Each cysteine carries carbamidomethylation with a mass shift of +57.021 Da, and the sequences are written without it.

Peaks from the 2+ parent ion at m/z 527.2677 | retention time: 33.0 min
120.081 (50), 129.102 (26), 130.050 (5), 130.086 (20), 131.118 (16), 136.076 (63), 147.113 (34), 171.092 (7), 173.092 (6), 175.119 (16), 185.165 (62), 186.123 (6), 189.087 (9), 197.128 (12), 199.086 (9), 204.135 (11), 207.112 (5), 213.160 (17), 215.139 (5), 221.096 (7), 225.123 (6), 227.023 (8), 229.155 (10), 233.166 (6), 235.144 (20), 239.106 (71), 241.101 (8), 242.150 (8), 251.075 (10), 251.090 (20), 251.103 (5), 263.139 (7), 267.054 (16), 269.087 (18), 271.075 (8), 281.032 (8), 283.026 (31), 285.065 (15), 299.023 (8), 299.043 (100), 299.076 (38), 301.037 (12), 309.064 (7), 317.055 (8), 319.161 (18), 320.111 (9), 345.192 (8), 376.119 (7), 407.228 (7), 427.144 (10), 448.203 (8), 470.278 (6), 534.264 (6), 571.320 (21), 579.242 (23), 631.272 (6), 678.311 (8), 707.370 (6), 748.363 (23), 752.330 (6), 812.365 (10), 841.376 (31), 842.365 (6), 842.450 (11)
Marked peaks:
| m/z | ion |
|---|---|
| 147.113 | y1 |
| 204.135 | y2 |
| 319.161 | y3 |
| 448.203 | y4 |
| 579.242 | y5 |
| 678.311 | y6 |
| 841.376 | y7 |
| 213.160 | b2 |
| 129.102 | y1-H2O |
| 130.086 | y1-NH3 |
| 186.123 | y2-H2O |
| 185.165 | a2 |
| 376.119 | int MED |
| 136.076 | imm. Y |
Suggested sequence: LVYVMEDGK - very strong, 99%
Modified residues: none; Elemental formula: C47H76N10O15S; Intensity explained: 31%; Backbone bonds with an ion: 7 of 8; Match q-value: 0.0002; Protein's organism: Homo sapiens; Neutral mass: 1052.521 Da; Termini: one end was not made by the enzyme

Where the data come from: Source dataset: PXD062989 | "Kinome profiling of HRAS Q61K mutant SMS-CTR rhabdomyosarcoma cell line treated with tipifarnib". Species: Homo sapiens. Sample details: strain: SMS-CTR; material: rhabdomyosarcoma cell line; genotype: HRAS Q61K mutant; extract: multiplexed kinase inhibitor bead enrichment. Protein cleavage by trypsin. MS instrument: Q Exactive HF | fragmentation: HCD.